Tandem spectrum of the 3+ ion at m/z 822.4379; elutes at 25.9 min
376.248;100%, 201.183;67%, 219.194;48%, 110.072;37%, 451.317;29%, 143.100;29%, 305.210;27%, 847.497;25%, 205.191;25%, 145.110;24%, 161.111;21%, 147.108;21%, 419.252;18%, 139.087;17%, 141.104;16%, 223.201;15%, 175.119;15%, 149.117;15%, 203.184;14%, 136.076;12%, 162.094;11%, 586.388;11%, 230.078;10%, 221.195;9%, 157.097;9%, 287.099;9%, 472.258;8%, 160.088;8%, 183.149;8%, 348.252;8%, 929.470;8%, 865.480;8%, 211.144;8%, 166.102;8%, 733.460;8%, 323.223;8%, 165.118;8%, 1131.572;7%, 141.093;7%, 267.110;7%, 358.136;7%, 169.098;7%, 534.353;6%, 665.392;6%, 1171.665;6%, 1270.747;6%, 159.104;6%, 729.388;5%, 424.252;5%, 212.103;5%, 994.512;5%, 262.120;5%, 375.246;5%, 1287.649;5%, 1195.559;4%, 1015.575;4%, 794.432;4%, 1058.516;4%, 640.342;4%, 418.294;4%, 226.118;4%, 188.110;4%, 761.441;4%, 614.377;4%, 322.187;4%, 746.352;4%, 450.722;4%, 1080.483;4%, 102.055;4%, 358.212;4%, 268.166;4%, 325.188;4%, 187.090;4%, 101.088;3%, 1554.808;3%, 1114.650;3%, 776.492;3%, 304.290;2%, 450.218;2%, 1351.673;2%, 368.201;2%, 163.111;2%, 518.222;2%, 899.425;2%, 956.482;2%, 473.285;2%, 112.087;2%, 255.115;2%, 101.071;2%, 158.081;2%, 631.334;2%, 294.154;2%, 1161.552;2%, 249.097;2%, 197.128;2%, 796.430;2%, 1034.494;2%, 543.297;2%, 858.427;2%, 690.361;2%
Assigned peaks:
102.055: immonium E
110.072: immonium H
268.166: int(PAV)
294.154: int(GVH)
305.210: intact tag
325.188: int(PAVG)
348.252: a1
358.212: int(PIF)
376.248: b1
424.252: int(PAVGV)
451.317: y1
586.388: b3
640.342: int(PIFNPA)
665.392: y3-CH4SO
729.388: y3
733.460: b4
794.432: y4-CH4SO
847.497: b5
858.427: y4
929.470: y5
994.512: y6-CH4SO
1015.575: b7
1058.516: y6
1114.650: b8
1131.572: y7-CH4SO
1171.665: b9
1195.559: y7
1270.747: b10
1351.673: y9
Best hit: [iTRAQ8plex]-APIFNPAVGVHEAEM[Oxidation]MK[iTRAQ8plex] (55%); or [iTRAQ8plex]-APIFNPAVGVHEAEMM[Oxidation]K[iTRAQ8plex] (45%)
Source protein: NAD(P) transhydrogenase, mitochondrial (A0A3Q1H1D4)
Location: 131-147
Taxon: Acanthochromis polyacanthus
Precursor neutral mass: 2464.292 Da

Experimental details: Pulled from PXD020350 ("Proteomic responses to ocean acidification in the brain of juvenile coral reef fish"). The sample was sourced from Acanthochromis polyacanthus. The sample: material: whole brain; time: juvenile, 5 weeks old; extract: protein, tryptic peptides, SCX fractionated; mixed channels: control and elevated CO2 (short-term, long-term, inter-generational) for sensitive and tolerant parental phenotypes. The proteins were cleaved with trypsin. The instrument used was Q Exactive HF.